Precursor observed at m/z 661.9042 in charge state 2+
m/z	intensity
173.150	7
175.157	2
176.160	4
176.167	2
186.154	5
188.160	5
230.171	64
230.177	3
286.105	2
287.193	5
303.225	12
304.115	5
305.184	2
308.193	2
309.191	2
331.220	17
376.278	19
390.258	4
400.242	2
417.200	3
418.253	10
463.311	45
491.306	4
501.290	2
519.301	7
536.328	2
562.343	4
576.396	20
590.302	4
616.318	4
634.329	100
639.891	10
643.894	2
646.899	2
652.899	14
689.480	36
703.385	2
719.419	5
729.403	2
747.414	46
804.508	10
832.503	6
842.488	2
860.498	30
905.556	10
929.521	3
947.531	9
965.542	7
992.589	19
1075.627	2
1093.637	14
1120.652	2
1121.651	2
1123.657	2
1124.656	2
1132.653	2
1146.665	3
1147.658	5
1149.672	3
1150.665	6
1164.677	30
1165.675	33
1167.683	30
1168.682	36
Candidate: [+229.1629]-TSTDLISK[+229.1629] (0.99)
Modifications: a TMT 6/10/11-plex tag on the N-terminus and a TMT 6/10/11-plex tag on K8
Formula: C52[13C]8H105N11[15N]2O19
Intensity explained: 68%
Bond coverage: 7 of 7
Observed mass: 1321.794 Da
Fragment ions: 376.28 y1; 463.31 y2; 576.40 y3; 689.48 y4; 804.51 y5; 905.56 y6; 992.59 y7; 331.22 b1; 418.25 b2; 519.30 b3; 634.33 b4; 747.41 b5; 860.50 b6; 947.53 b7; 400.24 b2-H2O; 501.29 b3-H2O; 616.32 b4-H2O; 729.40 b5-H2O; 842.49 b6-H2O; 929.52 b7-H2O; 303.23 a1; 390.26 a2; 491.31 a3; 719.42 a5; 832.50 a6; 652.90 precursor-H2O^2; 286.11 internal-STD-H2O; 304.12 internal-STD; 417.20 internal-STDL; 230.17 cleaved tag

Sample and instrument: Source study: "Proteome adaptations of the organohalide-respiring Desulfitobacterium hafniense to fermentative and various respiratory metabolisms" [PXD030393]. Sample species: Desulfitobacterium hafniense DCB-2. Experimental condition: strain: DCB-2; material: cells; extract: OFF-Gel peptide fraction; fraction: 05. The proteins underwent trypsin digestion. Instrument: Orbitrap Fusion Lumos (fragmentation by HCD).